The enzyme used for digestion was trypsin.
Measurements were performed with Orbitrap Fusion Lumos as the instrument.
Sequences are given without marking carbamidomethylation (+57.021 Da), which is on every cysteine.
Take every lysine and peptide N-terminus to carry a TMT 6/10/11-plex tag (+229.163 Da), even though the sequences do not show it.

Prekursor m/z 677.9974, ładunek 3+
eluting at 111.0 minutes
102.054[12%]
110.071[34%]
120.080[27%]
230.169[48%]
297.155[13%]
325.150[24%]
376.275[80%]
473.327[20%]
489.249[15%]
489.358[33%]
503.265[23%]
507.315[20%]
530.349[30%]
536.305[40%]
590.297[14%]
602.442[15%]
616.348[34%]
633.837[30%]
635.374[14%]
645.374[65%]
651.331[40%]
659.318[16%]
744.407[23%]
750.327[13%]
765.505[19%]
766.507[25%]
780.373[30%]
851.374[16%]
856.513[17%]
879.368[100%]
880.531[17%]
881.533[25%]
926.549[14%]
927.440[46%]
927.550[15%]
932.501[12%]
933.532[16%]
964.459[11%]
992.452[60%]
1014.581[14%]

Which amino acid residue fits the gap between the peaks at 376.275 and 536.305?
Taking the difference yields 160.030, in agreement with cysteine (C) with carbamidomethylation, residue mass 160.031.

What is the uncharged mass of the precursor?
Applying (m/z − 1.00728) × 3 yields 2030.970 Da.

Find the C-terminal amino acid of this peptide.
Lysine [K].

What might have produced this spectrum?
#1 GSN[+0.9840]TCELIFEDCK: 95%

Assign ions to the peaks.
879.368 b6, 376.275 y1, 992.452 b7, 230.169 intact tag, 927.440 y5, 536.305 y2, 651.331 y3, 780.373 y4, 120.080 imm. F, 851.374 a6, 489.249 b3, 590.297 b4, 750.327 b5, 102.054 imm. E, 964.459 a7

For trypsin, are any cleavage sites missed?
None were missed.

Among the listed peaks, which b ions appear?
b3, b4, b5, b6 and b7.

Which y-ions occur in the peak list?
y1, y2, y3, y4 and y5.